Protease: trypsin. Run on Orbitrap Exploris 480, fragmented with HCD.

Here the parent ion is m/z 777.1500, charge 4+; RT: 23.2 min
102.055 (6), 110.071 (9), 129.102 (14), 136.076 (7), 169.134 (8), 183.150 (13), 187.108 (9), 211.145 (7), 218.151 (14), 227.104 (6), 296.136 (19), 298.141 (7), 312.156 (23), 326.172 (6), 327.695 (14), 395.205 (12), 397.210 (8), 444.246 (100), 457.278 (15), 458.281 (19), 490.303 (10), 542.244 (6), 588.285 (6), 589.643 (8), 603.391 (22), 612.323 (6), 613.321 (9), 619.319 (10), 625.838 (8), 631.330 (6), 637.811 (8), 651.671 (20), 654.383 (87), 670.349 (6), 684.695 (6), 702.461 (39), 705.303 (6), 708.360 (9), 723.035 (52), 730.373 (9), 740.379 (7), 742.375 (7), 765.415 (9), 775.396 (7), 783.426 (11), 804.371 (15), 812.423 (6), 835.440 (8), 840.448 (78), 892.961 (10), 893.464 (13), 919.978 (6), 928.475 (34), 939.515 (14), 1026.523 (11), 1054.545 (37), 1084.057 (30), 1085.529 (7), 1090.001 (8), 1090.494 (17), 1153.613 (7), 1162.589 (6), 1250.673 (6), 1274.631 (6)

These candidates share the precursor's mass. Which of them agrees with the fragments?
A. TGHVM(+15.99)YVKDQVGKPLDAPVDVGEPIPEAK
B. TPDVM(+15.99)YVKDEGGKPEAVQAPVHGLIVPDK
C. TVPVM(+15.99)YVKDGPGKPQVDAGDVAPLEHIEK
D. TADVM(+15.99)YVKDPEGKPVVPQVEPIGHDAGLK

Result: A, TGHVM(+15.99)YVKDQVGKPLDAPVDVGEPIPEAK.

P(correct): 0.90
Ion assignments:
218.151  y2
444.246  y4
654.383  y6
327.695  y6(2+)
783.426  y7
840.448  y8
939.515  y9
1054.545  y10
1153.613  y11
1250.673  y12
625.838  y12(2+)
296.136  b3
395.205  b4
542.244  b5
705.303  b6
804.371  b7
588.285  b10(2+)
1274.631  b11
637.811  b11(2+)
730.373  b13(2+)
835.440  b15(2+)
892.961  b16(2+)
928.475  b17(2+)
619.319  b17(3+)
651.671  b18(3+)
1026.523  b19(2+)
684.695  b19(3+)
1084.057  b20(2+)
723.035  b20(3+)
129.102  y1-18
765.415  y7-18
740.379  b7-64
183.150  internal-PL-28
211.145  internal-PL
227.104  internal-EP
298.141  internal-PEA
312.156  internal-PVD
326.172  internal-PLD
397.210  internal-PLDA
102.055  immonium E
110.071  immonium H
136.076  immonium Y
893.464  b16(2+)+i